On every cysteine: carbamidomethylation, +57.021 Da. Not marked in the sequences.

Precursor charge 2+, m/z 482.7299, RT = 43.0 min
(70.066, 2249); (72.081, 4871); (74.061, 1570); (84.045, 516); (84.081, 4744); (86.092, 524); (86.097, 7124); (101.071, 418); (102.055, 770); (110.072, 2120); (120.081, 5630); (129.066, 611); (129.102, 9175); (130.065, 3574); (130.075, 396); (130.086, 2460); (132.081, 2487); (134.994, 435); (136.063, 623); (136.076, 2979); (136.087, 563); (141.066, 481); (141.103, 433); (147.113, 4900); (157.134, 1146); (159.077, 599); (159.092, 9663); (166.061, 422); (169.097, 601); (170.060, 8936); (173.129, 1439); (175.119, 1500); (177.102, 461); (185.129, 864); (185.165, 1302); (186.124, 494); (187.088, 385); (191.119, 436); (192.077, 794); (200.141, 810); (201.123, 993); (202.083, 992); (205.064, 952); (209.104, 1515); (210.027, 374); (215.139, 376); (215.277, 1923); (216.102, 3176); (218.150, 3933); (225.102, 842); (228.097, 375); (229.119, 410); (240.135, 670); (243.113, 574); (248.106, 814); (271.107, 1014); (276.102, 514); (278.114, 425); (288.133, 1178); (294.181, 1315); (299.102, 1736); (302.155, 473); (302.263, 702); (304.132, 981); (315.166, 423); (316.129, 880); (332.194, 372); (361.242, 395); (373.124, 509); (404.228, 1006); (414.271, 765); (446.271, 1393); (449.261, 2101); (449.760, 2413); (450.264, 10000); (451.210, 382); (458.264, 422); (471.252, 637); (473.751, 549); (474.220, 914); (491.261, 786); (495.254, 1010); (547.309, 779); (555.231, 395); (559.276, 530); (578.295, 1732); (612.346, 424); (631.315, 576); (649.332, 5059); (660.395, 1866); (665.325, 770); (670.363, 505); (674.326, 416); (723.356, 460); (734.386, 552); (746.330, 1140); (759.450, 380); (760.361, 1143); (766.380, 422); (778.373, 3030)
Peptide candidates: {"WEASSWAK": 0.99}
Modified residues: none | Elemental formula: C45H61N11O13 | Theoretical neutral mass: 963.4450 Da | Intensity explained: 34% | Cleavages seen: 7 of 7 | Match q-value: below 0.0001 | Species: Ectocarpus siliculosus | Order not fixed by the main ion series: none
Matched peaks: immonium E-H2O = 84.045, immonium K-NH3 = 84.081, immonium E = 102.055, y1-H2O = 129.102, y1-NH3 = 130.086, y1 = 147.113, immonium W = 159.092, y2-H2O = 200.141, y2-NH3 = 201.123, y2 = 218.150, a2 = 288.133, b2 = 316.129, y3 = 404.228, precursor-NH3^2 = 474.220, y4 = 491.261, y5 = 578.295, y6-H2O = 631.315, y6 = 649.332, y7-H2O = 760.361, y7 = 778.373
Probably co-isolated: M(ox)GVLADTLK, 2+, precursor 482.26. Ions: b2 = 205.064, b3 = 304.132, y3 = 361.242, y5 = 547.309, y6 = 660.395

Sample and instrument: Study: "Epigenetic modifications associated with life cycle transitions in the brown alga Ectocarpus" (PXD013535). Sample origin: Ectocarpus siliculosus. Experimental condition: strain: Ec32; material: histones from isolated nuclei; extract: acid-extracted histones, SDS-PAGE gel band, protease digest. Enzymatic digestion was performed using trypsin. Acquired on Q Exactive HF-X with HCD.